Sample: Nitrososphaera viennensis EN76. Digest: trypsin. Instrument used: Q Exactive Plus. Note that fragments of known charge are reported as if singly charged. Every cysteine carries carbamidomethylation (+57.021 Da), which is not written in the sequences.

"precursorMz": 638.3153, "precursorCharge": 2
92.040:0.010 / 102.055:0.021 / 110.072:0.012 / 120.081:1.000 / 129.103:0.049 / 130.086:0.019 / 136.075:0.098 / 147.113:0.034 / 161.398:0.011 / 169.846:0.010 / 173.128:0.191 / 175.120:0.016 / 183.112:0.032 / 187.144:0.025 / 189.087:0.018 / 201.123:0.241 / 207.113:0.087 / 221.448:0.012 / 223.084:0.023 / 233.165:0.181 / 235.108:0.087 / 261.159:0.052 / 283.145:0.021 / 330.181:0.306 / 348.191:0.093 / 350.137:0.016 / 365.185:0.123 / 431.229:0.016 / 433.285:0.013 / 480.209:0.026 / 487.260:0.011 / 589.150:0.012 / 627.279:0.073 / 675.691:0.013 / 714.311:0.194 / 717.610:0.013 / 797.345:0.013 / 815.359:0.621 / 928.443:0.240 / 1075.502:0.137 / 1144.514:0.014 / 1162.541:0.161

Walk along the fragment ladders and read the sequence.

The precursor is at m/z 638.3153, its charge is 2+, and its neutral mass is 1274.616 Da.

From the C-terminus, the y series, with water plus one proton (19.018) as its origin:
y1 147.113: +128.095 = K
y3 365.185: +218.072 = a gap that could be A + M(+15.99), or M + S
y4 480.209: +115.024 = D
y5 627.279: +147.070 = F
y6 714.311: +87.032 = S
y7 815.359: +101.048 = T
y8 928.443: +113.084 = L/I
y9 1075.502: +147.059 = F
y10 1162.541: +87.039 = S
From the final y ion to the whole peptide (MH+): 113.08 = L/I

b series (read from the N-terminus; start 1.007, a proton):
b2 201.123: +200.116 = a gap that could be L/I + S, or T + V
b3 348.191: +147.068 = F

Result: LSFLTSFD<gap 218.072>K, incomplete where a mass is shown. Read L as L or I.

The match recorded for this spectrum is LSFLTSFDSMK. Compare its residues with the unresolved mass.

The gap of 218.072 is SM, calculated 218.073.
The peptide's calculated mass is 1274.622 Da.

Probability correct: 99%
Fragment annotation:
120.081: imm F
129.103: y1-H2O
130.086: y1-NH3
147.113: y1
173.128: a2
183.112: b2-H2O
189.087: int TS
201.123: b2
207.113: int SF-CO
233.165: int FL-CO
235.108: int SF
261.159: int FL
330.181: b3-H2O
348.191: b3
350.137: int SFD
365.185: y3
480.209: y4
627.279: y5
714.311: y6
797.345: y7-H2O
815.359: y7
928.443: y8
1075.502: y9
1162.541: y10